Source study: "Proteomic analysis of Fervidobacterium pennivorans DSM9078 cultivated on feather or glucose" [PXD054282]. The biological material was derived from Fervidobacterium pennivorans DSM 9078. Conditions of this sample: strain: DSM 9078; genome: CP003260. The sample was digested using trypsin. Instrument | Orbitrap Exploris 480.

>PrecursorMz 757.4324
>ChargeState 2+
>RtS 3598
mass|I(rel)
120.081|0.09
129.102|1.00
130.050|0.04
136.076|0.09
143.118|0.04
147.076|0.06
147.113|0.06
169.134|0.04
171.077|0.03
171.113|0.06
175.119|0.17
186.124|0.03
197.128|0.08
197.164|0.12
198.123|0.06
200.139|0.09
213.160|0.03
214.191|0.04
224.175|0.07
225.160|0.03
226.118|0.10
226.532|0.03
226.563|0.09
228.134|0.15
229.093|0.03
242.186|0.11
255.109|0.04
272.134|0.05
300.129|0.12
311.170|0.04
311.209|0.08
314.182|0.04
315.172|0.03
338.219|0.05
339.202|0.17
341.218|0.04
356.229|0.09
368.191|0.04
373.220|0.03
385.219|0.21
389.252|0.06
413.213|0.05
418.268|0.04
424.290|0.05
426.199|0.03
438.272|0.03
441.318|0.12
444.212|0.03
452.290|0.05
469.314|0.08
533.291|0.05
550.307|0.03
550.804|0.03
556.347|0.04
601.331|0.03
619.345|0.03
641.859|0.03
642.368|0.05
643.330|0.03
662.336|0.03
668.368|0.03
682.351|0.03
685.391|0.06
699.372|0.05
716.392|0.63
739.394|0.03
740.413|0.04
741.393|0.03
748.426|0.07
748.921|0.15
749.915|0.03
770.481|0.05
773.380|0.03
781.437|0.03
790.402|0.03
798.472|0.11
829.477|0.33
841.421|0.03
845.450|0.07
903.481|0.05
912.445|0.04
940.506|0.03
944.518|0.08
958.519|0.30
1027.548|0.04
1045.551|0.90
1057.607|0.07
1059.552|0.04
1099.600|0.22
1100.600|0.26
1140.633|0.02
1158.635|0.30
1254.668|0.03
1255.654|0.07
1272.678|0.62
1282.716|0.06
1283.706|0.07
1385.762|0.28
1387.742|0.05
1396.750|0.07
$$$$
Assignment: KLNLSELPTETLR (prob. 0.99)
Precursor mass error: -0.6 ppm
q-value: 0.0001
Source protein: histidine kinase (Ferpe_1515, H9UDJ0)
Measured neutral mass: 1512.850 Da
Fragment ions: 1045.551 y9, 716.392 y6, 1272.678 y11, 829.477 y7, 1158.635 y10, 958.519 y8, 1385.762 y12, 175.119 y1, 339.202 b3-NH3, 748.921 precursor-NH3 2+, 228.134 internal-LN, 441.318 a4, 242.186 b2, 798.472 b7, 200.139 internal-LN-CO, 356.229 b3, 469.314 b4, 748.426 precursor-H2O 2+, 1255.654 y11-NH3, 224.175 b2-H2O, 389.252 y3, 685.391 b6, 770.481 a7, 452.290 b4-NH3, 338.219 b3-H2O, 699.372 y6-NH3, 214.191 a2, 1027.548 y9-H2O, 341.218 internal-LNL, 556.347 b5, 601.331 y5-H2O, 225.160 b2-NH3, 940.506 y8-H2O, 619.345 y5, 444.212 internal-NLSE, 1254.668 y11-H2O, 1140.633 y10-H2O